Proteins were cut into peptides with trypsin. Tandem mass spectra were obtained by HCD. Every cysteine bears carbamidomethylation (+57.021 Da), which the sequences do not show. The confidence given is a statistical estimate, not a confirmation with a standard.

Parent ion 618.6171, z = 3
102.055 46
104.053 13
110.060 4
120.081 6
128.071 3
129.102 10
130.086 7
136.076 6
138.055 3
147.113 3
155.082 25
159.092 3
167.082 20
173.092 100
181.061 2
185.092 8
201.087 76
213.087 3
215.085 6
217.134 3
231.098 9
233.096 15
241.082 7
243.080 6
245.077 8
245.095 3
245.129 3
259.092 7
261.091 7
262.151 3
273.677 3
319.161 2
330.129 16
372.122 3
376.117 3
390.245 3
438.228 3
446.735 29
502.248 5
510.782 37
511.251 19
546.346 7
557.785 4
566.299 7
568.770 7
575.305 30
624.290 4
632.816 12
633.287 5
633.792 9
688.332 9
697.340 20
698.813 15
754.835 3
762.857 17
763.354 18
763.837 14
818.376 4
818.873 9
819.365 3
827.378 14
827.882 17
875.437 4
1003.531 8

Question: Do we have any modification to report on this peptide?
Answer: No modifications to list.

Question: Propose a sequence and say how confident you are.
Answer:
- AEEMEDEPFTERSRK, 0.99

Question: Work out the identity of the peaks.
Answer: 173.092 a2, 201.087 b2, 102.055 imm. E, 510.782 y8++, 575.305 y9++, 697.340 y11++, 763.354 y12++ isotope, 762.857 y12++, 827.882 y13++ isotope, 330.129 b3, 233.096 int EM-CO, 827.378 y13++, 104.053 imm. M, 632.816 y10++, 129.102 y1-H2O, 818.873 y13-NH3++, 231.098 int TE, 688.332 y11-H2O++, 245.077 int ED, 1003.531 y8-NH3, 130.086 y1-NH3, 261.091 int EM, 259.092 int EE, 241.082 int EE-H2O, 566.299 y9-H2O++, 546.346 y4, 243.080 int EM-H2O, 120.081 imm. F, 818.376 y13-H2O++, 376.117 int MED, 213.087 int TE-H2O, 390.245 y3, 217.134 int PF-CO, 273.677 y4++, 147.113 y1, 245.129 int PF

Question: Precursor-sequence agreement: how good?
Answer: With a calculated m/z of 618.6160, the error comes to +1.8 ppm.

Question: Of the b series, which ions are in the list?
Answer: b2 and b3.

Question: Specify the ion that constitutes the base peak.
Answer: m/z 173.092 is labelled a2, which refers to the first 2 residues (AE), charge 1+, minus CO.

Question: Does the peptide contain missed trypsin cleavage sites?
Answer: n = 2; after R12 and R14.